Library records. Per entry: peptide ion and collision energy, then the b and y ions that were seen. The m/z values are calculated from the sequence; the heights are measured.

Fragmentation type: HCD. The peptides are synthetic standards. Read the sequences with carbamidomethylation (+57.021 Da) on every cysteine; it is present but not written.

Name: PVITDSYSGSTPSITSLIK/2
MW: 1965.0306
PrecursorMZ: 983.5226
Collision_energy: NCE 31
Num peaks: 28
147.113 7 y1
197.128 100 b2
260.197 9 y2
310.213 36 b3
373.281 5 y3
411.260 13 b4
460.313 11 y4
526.287 21 b5
561.361 19 y5
613.319 12 b6
674.445 3 y6
761.477 2 y7
776.383 6 b7
858.529 43 y8
863.415 6 b8
885.462 2 y17²⁺
920.436 2 b9
959.577 14 y9
1007.468 2 b10
1046.609 8 y10
1103.631 28 y11
1108.516 5 b11
1190.663 49 y12
1353.726 16 y13
1440.758 19 y14
1555.785 15 y15
1656.833 21 y16
1769.917 5 y17

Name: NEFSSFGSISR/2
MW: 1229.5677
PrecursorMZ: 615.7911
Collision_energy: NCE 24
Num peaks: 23
175.119 3 y1
244.093 100 b2
262.151 10 y2
333.682 1 y6²⁺
375.235 5 y3
377.198 1 y7²⁺
391.161 52 b3
420.714 1 y8²⁺
462.267 9 y4
478.193 11 b4
494.248 9 y9²⁺
519.289 48 y5
558.770 3 y10²⁺
565.225 2 b5
666.357 31 y6
712.294 2 b6
753.389 41 y7
769.315 1 b7
840.421 86 y8
856.347 1 b8
987.489 96 y9
1056.463 1 b10
1116.532 1 y10

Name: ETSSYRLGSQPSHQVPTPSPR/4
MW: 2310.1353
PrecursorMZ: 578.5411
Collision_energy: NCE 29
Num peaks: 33
175.119 3 y1
228.632 22 y4²⁺
231.098 7 b2
272.172 7 y2
327.682 11 y6²⁺
359.204 9 y3
369.196 2 y10³⁺
401.547 2 y11³⁺
456.257 100 y4
509.775 8 y9²⁺
553.291 2 y10²⁺
555.265 1 b10²⁺
557.304 10 y5
581.980 8 y16³⁺
601.817 39 y11²⁺
636.334 37 y17³⁺
654.357 98 y6
665.345 32 y18³⁺
694.356 72 y19³⁺
709.363 5 y13²⁺
715.837 4 b13²⁺
728.038 12 y20³⁺
737.873 8 y14²⁺
753.425 19 y7
779.866 4 b14²⁺
794.416 5 y15²⁺
829.400 4 b15²⁺
872.466 1 y16²⁺
881.484 8 y8
981.464 1 b9
1018.543 2 y9
1109.522 1 b10
1202.628 2 y11

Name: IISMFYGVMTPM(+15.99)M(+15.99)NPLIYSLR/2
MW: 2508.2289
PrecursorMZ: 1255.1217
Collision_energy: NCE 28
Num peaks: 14
175.119 21 y1
314.207 14 b3
375.235 32 y3
538.298 76 y4
592.316 14 b5
683.846 17 y11²⁺
812.401 15 b7
861.519 26 y7
911.470 31 b8
1143.558 17 b10
1366.686 100 y11
1467.733 60 y12
1598.774 49 y13
1754.864 28 y15

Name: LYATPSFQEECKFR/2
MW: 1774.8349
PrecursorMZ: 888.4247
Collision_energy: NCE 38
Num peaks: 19
175.119 16 y1
277.155 69 b2
322.187 7 y2
348.192 19 b3
449.239 2 b4
450.282 5 y3
572.266 6 y8²⁺
610.313 19 y4
615.782 6 y9²⁺
664.309 14 y10²⁺
714.832 3 y11²⁺
739.356 20 y5
868.398 26 y6
996.457 18 y7
1143.525 22 y8
1230.557 25 y9
1327.610 100 y10
1428.658 8 y11
1499.695 13 y12

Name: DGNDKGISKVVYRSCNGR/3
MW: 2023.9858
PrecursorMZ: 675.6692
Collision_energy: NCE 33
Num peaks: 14
173.056 4 b2
175.119 36 y1
232.140 3 y2
287.099 6 b3
402.126 8 b4
555.777 4 y9²⁺
587.242 4 b6
619.825 5 y10²⁺
663.341 34 y11²⁺
719.883 14 y12²⁺
748.394 100 y13²⁺
812.441 25 y14²⁺
869.954 12 y15²⁺
926.976 6 y16²⁺

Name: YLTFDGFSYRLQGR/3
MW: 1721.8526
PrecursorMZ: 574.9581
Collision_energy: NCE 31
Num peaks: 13
175.119 2 y1
232.140 1 y2
277.155 11 b2
360.199 2 y3
378.202 2 b3
440.243 1 y7²⁺
473.283 1 y4
513.778 1 y8²⁺
542.288 32 y9²⁺
599.802 18 y10²⁺
673.336 21 y11²⁺
723.860 100 y12²⁺
780.402 13 y13²⁺

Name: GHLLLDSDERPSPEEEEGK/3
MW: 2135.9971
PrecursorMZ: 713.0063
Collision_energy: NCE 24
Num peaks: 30
147.113 3 y1
167.092 8 y3²⁺
195.088 71 b2
204.134 13 y2
308.172 58 b3
333.177 4 y3
421.256 18 b4
462.219 2 y4
534.340 12 b5
568.788 4 b10²⁺
579.275 2 y10²⁺
591.262 3 y5
643.797 56 y11²⁺
649.367 7 b6
660.831 1 b12²⁺
744.826 23 y13²⁺
773.878 1 b14²⁺
802.340 30 y14²⁺
817.357 2 y7
838.400 1 b15²⁺
851.426 18 b8
858.882 49 y15²⁺
902.921 4 b16²⁺
915.424 79 y16²⁺
967.442 7 b17²⁺
971.966 100 y17²⁺
995.953 2 b18²⁺
1001.442 5 y9
1136.569 1 b10
1286.586 1 y11

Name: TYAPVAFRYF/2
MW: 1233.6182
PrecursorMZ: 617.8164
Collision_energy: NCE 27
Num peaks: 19
166.086 2 y1
265.118 55 b2
329.150 1 y2
336.155 19 b3
401.716 1 y6²⁺
433.208 1 b4
450.242 64 y7²⁺
485.251 3 y3
485.761 17 y8²⁺
532.277 1 b5
603.314 1 b6
632.319 11 y4
703.356 35 y5
802.425 16 y6
899.477 100 y7
906.483 1 b8
970.515 43 y8
1069.547 1 b9
1133.578 1 y9

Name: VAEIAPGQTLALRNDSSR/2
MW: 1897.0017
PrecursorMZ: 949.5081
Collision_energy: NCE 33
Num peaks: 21
171.113 52 b2
175.119 59 y1
262.151 8 y2
300.155 88 b3
349.183 100 y3
413.239 11 b4
484.277 8 b5
578.253 13 y5
630.836 5 y11²⁺
707.873 56 y13²⁺
743.392 30 y14²⁺
799.934 66 y15²⁺
864.455 11 y16²⁺
867.457 6 b9
899.974 17 y17²⁺
918.475 6 y8
1260.666 5 y11
1414.740 26 y13
1485.777 6 y14
1549.833 50 b15
1723.897 6 b17

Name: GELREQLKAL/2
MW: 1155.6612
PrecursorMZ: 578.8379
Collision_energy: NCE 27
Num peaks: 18
132.102 4 y1
187.071 3 b2
203.139 13 y2
300.155 1 b3
331.234 13 y3
357.182 2 b6²⁺
413.725 2 b7²⁺
444.318 3 y4
456.257 2 b4
477.772 15 b8²⁺
485.806 16 y8²⁺
513.291 100 b9²⁺
585.299 3 b5
713.358 20 b6
826.442 86 b7
857.520 1 y7
954.537 25 b8
970.604 2 y8

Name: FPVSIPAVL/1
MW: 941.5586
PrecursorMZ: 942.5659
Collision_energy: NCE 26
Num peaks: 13
231.170 5 y2
245.128 6 b2
302.207 1 y3
344.197 15 b3
399.260 100 y4
431.229 23 b4
512.344 9 y5
544.313 88 b5
599.376 4 y6
641.366 2 b6
712.403 10 b7
795.497 2 y8
811.471 26 b8